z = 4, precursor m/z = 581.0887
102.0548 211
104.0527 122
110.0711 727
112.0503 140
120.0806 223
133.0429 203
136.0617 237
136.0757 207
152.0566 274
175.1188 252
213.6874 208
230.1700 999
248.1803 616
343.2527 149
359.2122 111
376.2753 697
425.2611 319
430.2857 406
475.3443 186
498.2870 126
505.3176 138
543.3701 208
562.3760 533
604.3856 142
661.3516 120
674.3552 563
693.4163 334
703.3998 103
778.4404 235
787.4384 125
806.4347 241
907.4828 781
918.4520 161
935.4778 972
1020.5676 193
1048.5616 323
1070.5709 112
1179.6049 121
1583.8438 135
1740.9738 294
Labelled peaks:
y1+ +K[+229.1629]	376.28
y2+ +E	505.32
y3+ +V	604.39
b1+ +[+229.1629]-E	359.21
b4+ +LSD	674.36
b5+ +L	787.44
immonium E	102.05
immonium H	110.07
immonium Y	136.08
intact tag	230.17
Top candidate: [+229.1629]-ELSDLHSK[+229.1629]YSVVEK[+229.1629]
Confidence: very likely, 90%
PTMs: a TMT 6/10/11-plex tag on the N-terminus, a TMT 6/10/11-plex tag on K8 and a TMT 6/10/11-plex tag on K14 | Molecular formula: C96[13C]12H176N21[15N]3O31 | Monoisotopic mass: 2320.3247 Da | Mass error: +0.4 ppm | Share of listed intensity explained: 32% | Cleavages seen: 6 of 13 | Neutral mass: 2320.326 Da

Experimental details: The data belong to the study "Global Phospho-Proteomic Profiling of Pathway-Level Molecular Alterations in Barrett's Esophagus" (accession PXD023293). Organism(s): Homo sapiens. Proteins were digested with trypsin. The instrument in this experiment was Q Exactive HF-X. Fragment peaks have been charge-reduced to 1+ wherever their charge could be determined.